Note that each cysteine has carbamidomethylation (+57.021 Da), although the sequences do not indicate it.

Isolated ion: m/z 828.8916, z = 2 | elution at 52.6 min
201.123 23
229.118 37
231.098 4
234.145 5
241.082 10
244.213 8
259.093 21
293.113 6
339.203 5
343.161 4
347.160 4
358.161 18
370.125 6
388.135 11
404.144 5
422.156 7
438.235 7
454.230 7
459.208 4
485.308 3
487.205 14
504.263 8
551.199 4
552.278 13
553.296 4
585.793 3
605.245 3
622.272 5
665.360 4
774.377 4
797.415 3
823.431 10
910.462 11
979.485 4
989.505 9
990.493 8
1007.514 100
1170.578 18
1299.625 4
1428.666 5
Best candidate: VEEEYPSGTINGFSK
Probability: 99%
Mods: none | Elemental formula: C73H109N17O27 | Calculated mass: 1655.7679 Da | Precursor mass error: +0.5 ppm | Share of listed intensity explained: 88% | Backbone bonds with an ion: 10 of 14 | Protein's organism: Entamoeba histolytica | Residues whose order the peaks leave open: V1-E2, G8-T9, G12-F13, S14-K15
Annotation:
mz,ion
201.123,a2
229.118,b2
231.098,internal EE-28
234.145,y2
241.082,internal EE-18
259.093,internal EE
293.113,internal EY
343.161,internal PSGT
358.161,b3
370.125,internal EEE-18
388.135,internal EEE
404.144,internal EEY-18
422.156,internal EEY
438.235,y4
459.208,a4
487.205,b4
504.263,y10^2+
551.199,internal EEEY
552.278,y5
585.793,y11^2+
665.360,y6
823.431,y8
910.462,y9
989.505,y10-18
990.493,y10-17
1007.514,y10
1170.578,y11
1299.625,y12
1428.666,y13

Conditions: organism=Entamoeba histolytica HM-1:IMSS. Experimental condition: strain: HM-1:IMSS; material: trophozoites; genotype: empty vector (pEhEx-HA mock); treatment: DSP crosslinking; medium: BIS medium; extract: anti-HA co-immunoprecipitation eluate. Digestion protease: trypsin. Acquired on Orbitrap Fusion Lumos.